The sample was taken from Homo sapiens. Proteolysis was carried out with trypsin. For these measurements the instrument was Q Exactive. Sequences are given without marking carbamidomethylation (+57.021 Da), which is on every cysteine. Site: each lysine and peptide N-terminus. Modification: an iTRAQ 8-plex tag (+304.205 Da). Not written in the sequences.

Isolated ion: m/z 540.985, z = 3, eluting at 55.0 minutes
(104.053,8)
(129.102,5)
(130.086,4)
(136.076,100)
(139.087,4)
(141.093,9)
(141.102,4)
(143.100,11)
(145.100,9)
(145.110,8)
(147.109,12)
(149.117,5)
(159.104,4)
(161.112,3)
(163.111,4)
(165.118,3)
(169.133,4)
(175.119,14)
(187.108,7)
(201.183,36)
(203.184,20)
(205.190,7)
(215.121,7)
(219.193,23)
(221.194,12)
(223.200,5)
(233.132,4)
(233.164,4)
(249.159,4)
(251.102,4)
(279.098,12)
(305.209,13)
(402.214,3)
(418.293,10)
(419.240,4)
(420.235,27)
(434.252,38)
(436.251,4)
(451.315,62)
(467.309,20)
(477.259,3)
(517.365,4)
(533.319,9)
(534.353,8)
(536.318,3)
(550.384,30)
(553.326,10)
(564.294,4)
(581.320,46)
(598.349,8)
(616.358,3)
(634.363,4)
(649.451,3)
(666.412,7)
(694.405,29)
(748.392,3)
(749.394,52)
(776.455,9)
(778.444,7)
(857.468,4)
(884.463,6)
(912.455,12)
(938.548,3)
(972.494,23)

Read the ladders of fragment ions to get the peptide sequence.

The neutral mass of the precursor (m/z 540.985, 3+) is 1619.933 Da.

Reading the y ions from the C-terminus, with water plus a proton (19.018) as the start:
y1 451.315: +432.297 = K(+304.21)
y2 550.384: +99.069 = V
y3 649.451: +99.067 = V
Delta (MH+ - last y): 971.49 = residues left unassigned

From the N-terminus, the b series, with one proton (1.007) as its origin:
b1 434.252: +433.245 = E with the terminal +304.21
b2 581.320: +147.068 = F
b3 694.405: +113.085 = L/I
b4 857.468: +163.063 = Y
b5 972.494: +115.026 = D
The gap from the last b ion to the whole peptide (MH+, less water) is 630.44, which corresponds to residues left unassigned

Peptide: EFLYDVVK | calculated mass: 1619.938 Da. Telling L from I takes more than these masses.

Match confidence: 0.99
Matched peaks: immonium Y at 136.08; internal YD-CO at 251.10; internal YD at 279.10; whole tag at 305.21; b1 at 434.25; y1 at 451.32; y2 at 550.38; a2 at 553.33; b2 at 581.32; y3 at 649.45; a3 at 666.41; b3 at 694.41; b4 at 857.47; b5 at 972.49